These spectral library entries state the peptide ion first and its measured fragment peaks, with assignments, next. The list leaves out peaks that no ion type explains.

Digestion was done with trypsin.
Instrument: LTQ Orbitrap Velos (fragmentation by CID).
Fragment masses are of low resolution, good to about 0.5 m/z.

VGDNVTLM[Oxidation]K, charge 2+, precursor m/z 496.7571
272.05, int 0.05 b3
294.14, int 0.10 y2
369.09, int 0.09 b4-17
386.12, int 0.10 b4
407.18, int 0.15 y3
447.19, int 0.09 y8^2+
468.08, int 0.24 b5-17
469.14, int 0.04 b5-17 isotope
485.05, int 0.28 b5
486.07, int 0.05 b5 isotope
487.91, int 1.00 precursor-18^2+
508.24, int 0.61 y4
509.23, int 0.12 y4 isotope
586.35, int 0.04 b6
607.28, int 0.16 y5
608.39, int 0.04 y5 isotope
721.35, int 0.18 y6
829.35, int 0.07 b8-17
836.37, int 0.20 y7
837.36, int 0.06 y7 isotope
846.33, int 0.08 b8
893.36, int 0.39 y8
894.38, int 0.09 y8 isotope
How sure: 99%

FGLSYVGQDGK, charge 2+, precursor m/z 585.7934
205.06, int 0.10 b2
318.19, int 0.12 b3
319.09, int 0.08 y3
387.12, int 0.12 b4-18
405.20, int 0.11 b4
447.14, int 0.11 y4
483.83, int 0.24 y9^2+
503.31, int 0.08 y10-18^2+
504.20, int 0.76 y5
505.21, int 0.16 y5 isotope
550.26, int 0.15 b5-18
568.12, int 0.61 b5
568.99, int 0.24 b5 isotope
576.87, int 0.73 precursor-18^2+
603.25, int 0.69 y6
604.29, int 0.13 y6 isotope
667.36, int 0.19 b6
766.35, int 0.53 y7
767.34, int 0.22 y7 isotope
852.53, int 0.09 b8
853.40, int 1.00 y8
854.38, int 0.37 y8 isotope
966.38, int 0.18 y9
1023.48, int 0.08 y10
How sure: 99%

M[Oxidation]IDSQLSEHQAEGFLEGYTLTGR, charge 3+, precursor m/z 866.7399
547.24, int 0.27 y5
693.66, int 0.19 b12^2+
710.43, int 0.27 y6
767.33, int 1.00 y7
768.49, int 0.29 y7 isotope
795.49, int 0.63 b14^2+
842.98, int 0.23 b15-18^2+
852.03, int 0.66 b15^2+
878.47, int 0.16 y8-18
896.38, int 0.58 y8
897.46, int 0.19 y8 isotope
907.51, int 0.24 b16-18^2+
916.60, int 0.63 b16^2+
945.17, int 0.34 b17^2+
948.16, int 0.22 y17^2+
1009.57, int 0.41 y9
1026.75, int 0.52 b18^2+
1077.24, int 0.42 b19^2+
1124.62, int 0.29 b20-18^2+
1133.72, int 0.56 b20^2+
1169.79, int 0.43 y21^2+
1184.02, int 0.53 b21^2+
1213.69, int 0.30 y11
1214.64, int 0.16 y11 isotope
How sure: 99%

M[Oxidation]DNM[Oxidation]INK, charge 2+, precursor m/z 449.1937
261.12, int 0.84 y2
635.32, int 1.00 y5
637.23, int 0.67 b5
750.34, int 0.54 y6
751.28, int 0.66 b6
How sure: 99%

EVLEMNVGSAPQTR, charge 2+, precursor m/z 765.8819
453.28, int 0.06 b4-18
471.30, int 0.06 b4
501.28, int 0.90 y4
502.29, int 0.24 y4 isotope
572.28, int 0.36 y5
573.34, int 0.13 y5 isotope
595.42, int 0.06 y11^2+
602.34, int 0.09 b5
659.35, int 0.18 y6
660.37, int 0.07 y6 isotope
699.36, int 0.09 b6-17 or y7-17
716.41, int 1.00 y7
717.42, int 0.37 y7 isotope
756.99, int 0.13 precursor-18^2+
797.39, int 0.22 b7-18 or y8-18
815.37, int 0.40 y8 or b7
855.38, int 0.07 b8-17
872.54, int 0.06 b8
929.56, int 0.27 y9
930.51, int 0.07 y9 isotope
941.39, int 0.37 b9-18
1012.51, int 0.17 b10-18
1030.46, int 0.28 b10
1031.46, int 0.14 b10 isotope
1060.63, int 0.19 y10
1061.60, int 0.07 y10 isotope
1189.64, int 0.09 y11
How sure: 99%